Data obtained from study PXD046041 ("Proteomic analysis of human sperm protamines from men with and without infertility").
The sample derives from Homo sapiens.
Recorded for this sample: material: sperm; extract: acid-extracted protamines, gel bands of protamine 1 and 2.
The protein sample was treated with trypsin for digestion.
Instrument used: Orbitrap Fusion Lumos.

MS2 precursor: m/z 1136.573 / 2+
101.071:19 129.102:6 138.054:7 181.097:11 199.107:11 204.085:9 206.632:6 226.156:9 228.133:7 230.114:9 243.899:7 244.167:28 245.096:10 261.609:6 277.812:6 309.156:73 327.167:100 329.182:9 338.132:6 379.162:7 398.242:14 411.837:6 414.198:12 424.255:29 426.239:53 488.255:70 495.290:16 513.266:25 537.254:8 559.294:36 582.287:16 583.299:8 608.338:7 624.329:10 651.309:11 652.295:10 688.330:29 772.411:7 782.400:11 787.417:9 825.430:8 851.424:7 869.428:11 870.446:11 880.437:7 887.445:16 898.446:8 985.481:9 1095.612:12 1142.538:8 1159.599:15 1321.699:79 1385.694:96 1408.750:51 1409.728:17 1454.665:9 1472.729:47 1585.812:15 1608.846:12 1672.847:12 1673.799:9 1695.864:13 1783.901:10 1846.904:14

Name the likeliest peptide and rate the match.
* PTQVSSSLSPEGTLTVEAPM(ox)PK, probability 99%

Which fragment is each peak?
b3 (327.167), y13 (1385.694), y13-CH4SO (1321.699), b3-H2O (309.156), y4 (488.255), b4 (426.239), y14 (1472.729), y5 (559.294), y6 (688.330), y4-CH4SO (424.255), y2 (244.167), b5 (513.266), imm(Q) (101.071), y5-CH4SO (495.290), b6-H2O (582.287), b9 (887.445), y15 (1585.812), y11 (1159.599), y18 (1846.904), a4 (398.242), b17-H2O (1695.864), y16 (1672.847), y16-CH4SO (1608.846), b9-H2O (869.428), y8-H2O (870.446), b2-H2O (181.097), b8-H2O (782.400), b2 (199.107), internal PM(ox) (245.096), y2-H2O (226.156), internal TQV (329.182), internal TQ (230.114), internal QV (228.133), y17²⁺ (880.437), y1-H2O (129.102)

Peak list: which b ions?
b2, b3, b4, b5 and b9.

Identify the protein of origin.
Heat shock protein beta-1 (HSPB1, P04792), residues 150 to 171.

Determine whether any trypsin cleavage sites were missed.
The peptide contains none.